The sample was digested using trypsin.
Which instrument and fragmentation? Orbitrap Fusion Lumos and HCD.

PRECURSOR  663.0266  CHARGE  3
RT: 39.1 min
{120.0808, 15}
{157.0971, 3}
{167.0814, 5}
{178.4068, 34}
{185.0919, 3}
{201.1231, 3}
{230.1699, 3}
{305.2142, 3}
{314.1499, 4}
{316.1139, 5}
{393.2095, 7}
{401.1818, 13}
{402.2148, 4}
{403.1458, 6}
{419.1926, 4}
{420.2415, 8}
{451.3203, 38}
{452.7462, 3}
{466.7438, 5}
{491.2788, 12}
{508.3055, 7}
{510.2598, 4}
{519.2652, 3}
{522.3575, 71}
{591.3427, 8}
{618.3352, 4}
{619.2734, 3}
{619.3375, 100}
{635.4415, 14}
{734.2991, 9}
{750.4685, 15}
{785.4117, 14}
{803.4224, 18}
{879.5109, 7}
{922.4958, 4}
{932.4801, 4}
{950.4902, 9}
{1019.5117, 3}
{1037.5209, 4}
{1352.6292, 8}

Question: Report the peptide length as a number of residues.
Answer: Peptide length = 13 residues.

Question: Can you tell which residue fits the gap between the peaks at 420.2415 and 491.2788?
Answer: Observed 71.0373, residue mass 71.0371, matched to alanine (A).

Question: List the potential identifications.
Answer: [TMTpro]-DAQPSFSAEDIAK[TMTpro], 0.99

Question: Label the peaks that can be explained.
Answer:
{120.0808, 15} [Imm-F]
{157.0971, 3} [internal PS-CO]
{167.0814, 5} [internal PS-H2O]
{178.4068, 34} [none]
{185.0919, 3} [internal PS]
{201.1231, 3} [none]
{230.1699, 3} [none]
{305.2142, 3} [cleaved tag]
{314.1499, 4} [none]
{316.1139, 5} [internal AED]
{393.2095, 7} [none]
{401.1818, 13} [none]
{402.2148, 4} [none]
{403.1458, 6} [internal SAED]
{419.1926, 4} [internal PSFS]
{420.2415, 8} [b1]
{451.3203, 38} [y1]
{452.7462, 3} [none]
{466.7438, 5} [none]
{491.2788, 12} [b2]
{508.3055, 7} [none]
{510.2598, 4} [none]
{519.2652, 3} [none]
{522.3575, 71} [y2]
{591.3427, 8} [a3]
{618.3352, 4} [none]
{619.2734, 3} [internal PSFSAE]
{619.3375, 100} [b3]
{635.4415, 14} [y3]
{734.2991, 9} [none]
{750.4685, 15} [y4]
{785.4117, 14} [b5-H2O]
{803.4224, 18} [b5]
{879.5109, 7} [y5]
{922.4958, 4} [a6]
{932.4801, 4} [b6-H2O]
{950.4902, 9} [b6]
{1019.5117, 3} [b7-H2O]
{1037.5209, 4} [b7]
{1352.6292, 8} [b10]